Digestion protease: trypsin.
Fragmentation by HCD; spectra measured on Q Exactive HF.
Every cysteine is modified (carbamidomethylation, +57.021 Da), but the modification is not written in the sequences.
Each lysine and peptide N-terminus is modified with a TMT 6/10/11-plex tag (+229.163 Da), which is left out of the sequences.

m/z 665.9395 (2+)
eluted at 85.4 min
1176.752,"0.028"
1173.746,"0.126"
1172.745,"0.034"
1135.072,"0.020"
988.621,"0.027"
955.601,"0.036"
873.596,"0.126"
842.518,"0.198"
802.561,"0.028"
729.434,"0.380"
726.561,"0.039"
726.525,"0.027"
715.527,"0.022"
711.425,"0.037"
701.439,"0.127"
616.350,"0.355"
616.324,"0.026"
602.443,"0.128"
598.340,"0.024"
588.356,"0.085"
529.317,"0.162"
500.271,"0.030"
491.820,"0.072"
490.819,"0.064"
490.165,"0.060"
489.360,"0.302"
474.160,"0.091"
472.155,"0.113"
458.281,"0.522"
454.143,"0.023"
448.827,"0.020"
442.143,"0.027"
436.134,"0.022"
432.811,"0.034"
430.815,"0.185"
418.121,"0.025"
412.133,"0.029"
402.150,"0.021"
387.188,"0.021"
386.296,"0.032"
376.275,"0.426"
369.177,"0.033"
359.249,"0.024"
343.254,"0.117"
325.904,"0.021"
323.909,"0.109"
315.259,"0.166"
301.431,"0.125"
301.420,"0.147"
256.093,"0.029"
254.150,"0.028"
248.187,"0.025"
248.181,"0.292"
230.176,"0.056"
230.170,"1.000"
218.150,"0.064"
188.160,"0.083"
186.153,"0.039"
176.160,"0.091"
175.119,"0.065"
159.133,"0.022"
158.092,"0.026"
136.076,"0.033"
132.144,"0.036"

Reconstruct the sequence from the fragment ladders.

A neutral mass of 1329.864 Da follows from the precursor at m/z 665.9395 with charge 2+.

y fragments, read from the C-terminus, starting with one water and one proton (19.018):
y1 376.275: +357.257 = K(+229.16)
y2 489.360: +113.085 = L/I
y3 602.443: +113.083 = L/I
y4 715.527: +113.084 = L/I
y5 802.561: +87.034 = S
y6 873.596: +71.035 = A
y7 988.621: +115.025 = D
Step from the last y ion to MH+: 342.25 = L/I with the terminal +229.16

b series from the N-terminal end, starting value H+ (1.007):
b1 343.254: +342.247 = L/I with the terminal +229.16
b2 458.281: +115.027 = D
b3 529.317: +71.036 = A
b4 616.350: +87.033 = S
b5 729.434: +113.084 = L/I
b6 842.518: +113.084 = L/I
b7 955.601: +113.083 = L/I
Difference between MH+ less water and the last b ion: 357.26 = K(+229.16)

The matching peptide is LDASLIIK; 1329.864 Da is its calculated mass. The ladders do not distinguish L from I.

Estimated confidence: almost certain
Peak identities: intact tag at 230.170, a1 at 315.259, b1 at 343.254, y1-NH3 at 359.249, y1 at 376.275, int. DASL at 387.188, b2 at 458.281, y2 at 489.360, b3 at 529.317, a4 at 588.356, b4-H2O at 598.340, y3 at 602.443, b4 at 616.350, a5 at 701.439, b5-H2O at 711.425, y4 at 715.527, b5 at 729.434, y5 at 802.561, b6 at 842.518, y6 at 873.596, b7 at 955.601, y7 at 988.621